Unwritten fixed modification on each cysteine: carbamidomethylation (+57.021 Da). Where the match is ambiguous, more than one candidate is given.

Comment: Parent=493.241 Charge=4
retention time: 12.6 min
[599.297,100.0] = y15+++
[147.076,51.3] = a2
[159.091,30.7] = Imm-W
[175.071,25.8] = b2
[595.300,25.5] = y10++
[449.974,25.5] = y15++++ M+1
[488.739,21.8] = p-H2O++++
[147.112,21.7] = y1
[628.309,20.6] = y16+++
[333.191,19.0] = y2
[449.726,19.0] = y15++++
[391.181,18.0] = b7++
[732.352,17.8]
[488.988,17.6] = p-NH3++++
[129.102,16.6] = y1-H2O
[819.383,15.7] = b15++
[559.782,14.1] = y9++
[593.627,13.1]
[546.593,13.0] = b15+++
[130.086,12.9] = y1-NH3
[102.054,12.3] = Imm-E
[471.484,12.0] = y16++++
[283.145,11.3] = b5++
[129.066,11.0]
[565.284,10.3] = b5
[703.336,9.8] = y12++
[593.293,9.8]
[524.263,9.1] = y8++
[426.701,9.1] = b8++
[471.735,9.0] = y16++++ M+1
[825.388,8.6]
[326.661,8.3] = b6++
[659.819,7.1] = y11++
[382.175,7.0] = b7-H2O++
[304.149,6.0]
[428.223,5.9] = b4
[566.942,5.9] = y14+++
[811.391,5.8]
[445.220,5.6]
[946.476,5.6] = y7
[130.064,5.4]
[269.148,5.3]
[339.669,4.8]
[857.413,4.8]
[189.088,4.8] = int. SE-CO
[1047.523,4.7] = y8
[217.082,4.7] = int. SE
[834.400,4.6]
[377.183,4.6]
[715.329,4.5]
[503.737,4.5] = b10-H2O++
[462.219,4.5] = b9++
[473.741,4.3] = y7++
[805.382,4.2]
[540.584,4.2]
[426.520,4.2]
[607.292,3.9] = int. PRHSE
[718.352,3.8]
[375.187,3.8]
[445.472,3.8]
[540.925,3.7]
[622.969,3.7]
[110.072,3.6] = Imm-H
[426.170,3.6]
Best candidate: SSPRHSEAATAQREEWK (99%)
Modified residues: none | Monoisotopic mass: 1968.9402 Da | Cleavages seen: 12 of 16 | Taxon: Homo sapiens | Observed mass: 1968.935 Da | Residues whose order the peaks leave open: A11-E15

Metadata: Organism of origin: Homo sapiens. Fragment ions were generated by HCD.